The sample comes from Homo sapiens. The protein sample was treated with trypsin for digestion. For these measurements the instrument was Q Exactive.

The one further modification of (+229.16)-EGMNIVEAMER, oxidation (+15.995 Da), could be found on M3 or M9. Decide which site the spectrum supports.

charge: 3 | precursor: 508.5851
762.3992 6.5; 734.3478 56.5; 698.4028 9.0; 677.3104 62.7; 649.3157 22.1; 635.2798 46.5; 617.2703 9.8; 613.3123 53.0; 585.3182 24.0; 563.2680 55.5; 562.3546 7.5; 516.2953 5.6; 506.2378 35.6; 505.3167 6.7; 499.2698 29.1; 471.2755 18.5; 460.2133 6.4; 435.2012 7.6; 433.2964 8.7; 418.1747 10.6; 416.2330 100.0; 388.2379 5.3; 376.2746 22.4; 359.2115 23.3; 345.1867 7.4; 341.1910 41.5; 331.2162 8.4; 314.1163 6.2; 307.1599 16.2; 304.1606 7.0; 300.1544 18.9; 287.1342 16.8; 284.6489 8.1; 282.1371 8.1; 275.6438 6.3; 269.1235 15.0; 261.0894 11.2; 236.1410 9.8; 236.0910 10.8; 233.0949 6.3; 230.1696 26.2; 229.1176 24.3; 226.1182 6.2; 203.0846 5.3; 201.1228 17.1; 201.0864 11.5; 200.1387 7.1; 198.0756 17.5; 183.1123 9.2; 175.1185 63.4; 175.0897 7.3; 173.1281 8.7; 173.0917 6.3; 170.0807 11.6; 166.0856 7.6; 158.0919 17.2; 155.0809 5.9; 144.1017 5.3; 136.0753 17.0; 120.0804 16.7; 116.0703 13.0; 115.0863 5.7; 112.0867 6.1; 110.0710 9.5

A fit to b3+ at 563.2680, b4+ at 677.3104 and y6+ at 734.3478 is obtained with M3 and not with M9. The answer is M3, corresponding to (+229.16)-EGM(+15.99)NIVEAMER.

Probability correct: 99%
Matched peaks: y1+ at 175.1185, y2+ at 304.1606, y3+ at 435.2012, y4+ at 506.2378, y5+ at 635.2798, y6+ at 734.3478, b1+ at 359.2115, b2+ at 416.2330, b3+ at 563.2680, b4+ at 677.3104, y1-NH3+ at 158.0919, y2-NH3+ at 287.1342, y3-NH3+ at 418.1747, y5-H2O+ at 617.2703, b3-CH4SO+ at 499.2698, b4-CH4SO+ at 613.3123, a1+ at 331.2162, a2+ at 388.2379, a4+ at 649.3157, internal EA-CO at 173.0917, internal AM-CO at 175.0897, internal EA at 201.0864, internal VE-CO at 201.1228, internal AM at 203.0846, internal VE at 229.1176, internal ME-CO at 233.0949, internal ME at 261.0894, internal VEA at 300.1544, R-NH3 immonium at 112.0867, tag ion at 230.1696